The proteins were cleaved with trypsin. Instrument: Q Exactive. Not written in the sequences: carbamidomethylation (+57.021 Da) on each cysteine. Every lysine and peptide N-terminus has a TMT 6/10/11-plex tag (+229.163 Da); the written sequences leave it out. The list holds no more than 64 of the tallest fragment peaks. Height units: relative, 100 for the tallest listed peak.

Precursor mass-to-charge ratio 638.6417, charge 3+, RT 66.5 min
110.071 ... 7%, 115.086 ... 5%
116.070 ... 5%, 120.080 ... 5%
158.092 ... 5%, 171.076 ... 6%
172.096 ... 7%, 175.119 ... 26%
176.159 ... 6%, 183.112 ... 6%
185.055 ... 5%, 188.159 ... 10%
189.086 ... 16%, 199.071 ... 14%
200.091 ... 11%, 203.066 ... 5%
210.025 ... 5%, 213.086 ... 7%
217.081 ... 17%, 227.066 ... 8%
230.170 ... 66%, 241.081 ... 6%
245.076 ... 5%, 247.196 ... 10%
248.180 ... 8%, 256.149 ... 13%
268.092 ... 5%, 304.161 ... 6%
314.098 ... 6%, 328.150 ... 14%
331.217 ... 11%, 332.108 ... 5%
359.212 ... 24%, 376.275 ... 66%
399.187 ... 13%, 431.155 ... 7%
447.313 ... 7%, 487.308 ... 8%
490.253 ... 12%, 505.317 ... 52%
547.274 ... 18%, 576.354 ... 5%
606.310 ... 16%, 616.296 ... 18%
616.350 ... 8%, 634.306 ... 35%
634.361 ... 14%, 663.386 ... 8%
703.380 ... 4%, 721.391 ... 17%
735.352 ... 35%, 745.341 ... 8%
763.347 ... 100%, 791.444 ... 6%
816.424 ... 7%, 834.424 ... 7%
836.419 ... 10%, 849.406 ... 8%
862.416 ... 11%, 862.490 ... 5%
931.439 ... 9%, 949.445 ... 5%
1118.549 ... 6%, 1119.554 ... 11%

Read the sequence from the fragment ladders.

The precursor m/z of 638.6417 at charge 3+ translates to a neutral mass of 1912.903 Da.

Take water plus a proton (19.018) as the start and read the y series from the C-terminus:
y1 376.275: +357.257 = K(+229.16)
y2 505.317: +129.042 = E
y3 634.361: +129.044 = E
y4 721.391: +87.030 = S
y5 836.419: +115.028 = D
Subtracting the last y ion from MH+: 1077.49 = residues not identified by this step

b ladder, read from the N-terminal end, beginning with a proton (1.007):
b1 359.212: +358.205 = E with the terminal +229.16
b2 490.253: +131.041 = M
b3 547.274: +57.021 = G
b4 634.306: +87.032 = S
b5 763.347: +129.041 = E
b6 862.416: +99.069 = V
b7 949.445: +87.029 = S

Across the two ladders, b 949.445 to the complement of y 836.419: 129.05 = E

The peptide comes out as EMGSEVSEDSEEK, calculated mass 1912.898 Da.

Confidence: 99%
Peak identities: 185.055 internal DS-H2O; 189.086 internal SE-CO; 199.071 internal SE-H2O; 203.066 internal DS; 217.081 internal SE; 227.066 internal ED-H2O; 230.170 tag ion; 245.076 internal ED; 314.098 internal SED-H2O; 331.217 a_1; 332.108 internal SED; 359.212 b_1; 376.275 y_1; 487.308 y_2-H2O; 490.253 b_2; 505.317 y_2; 547.274 b_3; 606.310 a_4; 616.296 b_4-H2O; 616.350 y_3-H2O; 634.306 b_4; 634.361 y_3; 703.380 y_4-H2O; 721.391 y_4; 735.352 a_5; 745.341 b_5-H2O; 763.347 b_5; 834.424 a_6; 836.419 y_5; 862.416 b_6; 931.439 b_7-H2O; 949.445 b_7